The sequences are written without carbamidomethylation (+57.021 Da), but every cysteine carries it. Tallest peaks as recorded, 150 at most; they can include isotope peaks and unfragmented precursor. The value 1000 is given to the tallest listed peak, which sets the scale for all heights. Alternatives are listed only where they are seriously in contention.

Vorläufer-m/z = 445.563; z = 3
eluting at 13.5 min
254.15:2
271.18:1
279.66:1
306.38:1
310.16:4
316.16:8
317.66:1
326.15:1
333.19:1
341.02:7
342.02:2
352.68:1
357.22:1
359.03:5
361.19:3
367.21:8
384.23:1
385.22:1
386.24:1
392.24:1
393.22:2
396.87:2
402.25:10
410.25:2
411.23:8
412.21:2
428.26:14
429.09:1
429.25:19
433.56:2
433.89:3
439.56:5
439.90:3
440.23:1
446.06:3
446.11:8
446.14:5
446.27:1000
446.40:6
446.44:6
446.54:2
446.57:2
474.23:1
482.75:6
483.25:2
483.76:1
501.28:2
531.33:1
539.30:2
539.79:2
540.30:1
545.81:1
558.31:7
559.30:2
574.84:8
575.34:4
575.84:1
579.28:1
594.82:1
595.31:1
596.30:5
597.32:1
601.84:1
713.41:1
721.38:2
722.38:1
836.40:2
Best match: EQIKDYGK(+226.08)K
ID confidence: medium
Other candidates: EQIKDYGKK(+226.08) (very low)
From protein: ATP synthase subunit alpha (atpA, Q07405) | Residues: 14-22 | Observed mass: 1333.667 Da
Fragment annotation under the best match:
y3++ 279.66
y4-NH3++ 352.68
y4++ 361.19
prec-H2O+++ 439.56
prec-H2O+++ isotope 439.90
prec-H2O+++ 2nd isotope 440.23
y6-NH3++ 474.23
y6++ 482.75
y6++ isotope 483.25
y6++ 2nd isotope 483.76
y2+ 501.28
y7++ 539.30
y3-H2O+ 540.30
y3+ 558.31
y8-NH3++ 594.82
b5-H2O+ 596.30
y4+ 721.38
y4+ isotope 722.38
y5+ 836.40

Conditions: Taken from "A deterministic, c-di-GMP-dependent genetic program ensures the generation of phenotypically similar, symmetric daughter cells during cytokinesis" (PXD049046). The sample under study is from Myxococcus xanthus. Digestion enzyme: trypsin. Data were collected with HCD fragmentation on Orbitrap Exploris 480.